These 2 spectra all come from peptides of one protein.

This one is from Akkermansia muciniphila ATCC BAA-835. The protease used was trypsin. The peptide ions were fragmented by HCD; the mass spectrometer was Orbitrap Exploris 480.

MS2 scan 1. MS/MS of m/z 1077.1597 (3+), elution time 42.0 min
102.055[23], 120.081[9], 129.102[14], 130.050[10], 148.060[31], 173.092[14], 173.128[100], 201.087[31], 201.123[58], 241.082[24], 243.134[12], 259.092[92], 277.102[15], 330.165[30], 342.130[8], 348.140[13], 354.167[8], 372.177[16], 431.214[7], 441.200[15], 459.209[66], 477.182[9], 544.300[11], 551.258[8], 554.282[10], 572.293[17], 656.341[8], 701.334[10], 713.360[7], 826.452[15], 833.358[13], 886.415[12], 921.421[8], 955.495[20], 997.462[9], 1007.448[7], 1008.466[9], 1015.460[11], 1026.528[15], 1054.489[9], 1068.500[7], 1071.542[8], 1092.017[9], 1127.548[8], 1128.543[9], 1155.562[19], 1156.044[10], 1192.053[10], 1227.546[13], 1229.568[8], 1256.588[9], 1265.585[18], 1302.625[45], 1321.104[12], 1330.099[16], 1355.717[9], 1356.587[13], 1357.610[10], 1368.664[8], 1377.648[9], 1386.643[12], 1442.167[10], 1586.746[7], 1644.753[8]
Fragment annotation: {"y1 +E": 148.060, "y2 +E": 277.102, "y3 +A": 348.140, "y4 +E": 477.182, "y8": 833.358, "y12": 1302.625, "b2 +SL": 201.123, "b3 +E": 330.165, "b4 +E": 459.209, "b5 +I": 572.293, "b6 +E": 701.334, "b8 +GY": 921.421, "b14": 1586.746, "y1-H2O": 130.050, "y2-H2O": 259.092, "b4-H2O": 441.200, "b5-H2O": 554.282, "a2": 173.128, "a4": 431.214, "a5": 544.300, "int. EA-CO": 173.092, "int. EA": 201.087, "int. LE": 243.134, "int. PED": 342.130, "int. LEE-H2O": 354.167, "int. LEE": 372.177, "int. PKMIGE": 656.341, "Imm-E": 102.055, "Imm-F": 120.081}
Candidate: SLEEIEGYFTTGKMPEDPKMIGEGIEAEE
Est. probability: 90%

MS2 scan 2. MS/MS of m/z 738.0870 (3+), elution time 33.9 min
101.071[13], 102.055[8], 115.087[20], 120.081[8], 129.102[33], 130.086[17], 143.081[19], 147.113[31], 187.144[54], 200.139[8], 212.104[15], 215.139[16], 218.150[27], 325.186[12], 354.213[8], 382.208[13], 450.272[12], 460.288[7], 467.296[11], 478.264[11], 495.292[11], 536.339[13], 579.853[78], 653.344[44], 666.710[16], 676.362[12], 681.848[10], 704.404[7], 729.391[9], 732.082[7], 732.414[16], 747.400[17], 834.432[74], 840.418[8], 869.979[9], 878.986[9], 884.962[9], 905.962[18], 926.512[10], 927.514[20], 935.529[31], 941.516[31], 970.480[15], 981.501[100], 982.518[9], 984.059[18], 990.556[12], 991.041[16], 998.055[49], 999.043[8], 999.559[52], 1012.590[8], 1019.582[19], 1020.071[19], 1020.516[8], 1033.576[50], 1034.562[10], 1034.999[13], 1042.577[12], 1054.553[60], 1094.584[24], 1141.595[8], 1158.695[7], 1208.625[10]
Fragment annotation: {"y1 +K": 147.113, "y2 +A": 218.150, "y9^2": 536.339, "y10 +S": 1158.695, "y10^2": 579.853, "y15^2": 878.986, "y16^2 +L": 935.529, "y17^2 +Q": 999.559, "y17^3": 666.710, "y18^3 +L": 704.404, "b2 +TL": 215.139, "b9": 1054.553, "b10 +S": 1141.595, "b15^2": 884.962, "b16^2 +L": 941.516, "b17^2 +L": 998.055, "b18^2 +A": 1033.576, "y1-H2O": 129.102, "y1-NH3": 130.086, "y2-H2O": 200.139, "y15-H2O^2": 869.979, "y17-H2O^2": 990.556, "y17-NH3^2": 991.041, "b3-H2O": 325.186, "a2": 187.144, "prec-H2O^3": 732.082, "prec-NH3^3": 732.414, "Imm-Q": 101.071, "Imm-E": 102.055, "Imm-F": 120.081}
Candidate: TLQLERTPDSPFIRNLLAK
Est. probability: 99%
Looks chimeric with: LGPNLFSATDVVSR [z=2] - b4 382.208, y4 460.288, b5 495.292, y6 676.362, b7 729.391, y7 747.400, y8 834.432, y9 981.501, y10 1094.584, y11 1208.625

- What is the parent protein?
  General substrate transporter (Amuc_0419, B2UNE5).

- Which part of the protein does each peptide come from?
  TLQLERTPDSPFIRNLLAK (409-427), SLEEIEGYFTTGKMPEDPKMIGEGIEAEE (625-653).

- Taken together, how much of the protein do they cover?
  7% coverage, from 48 of 653 residues.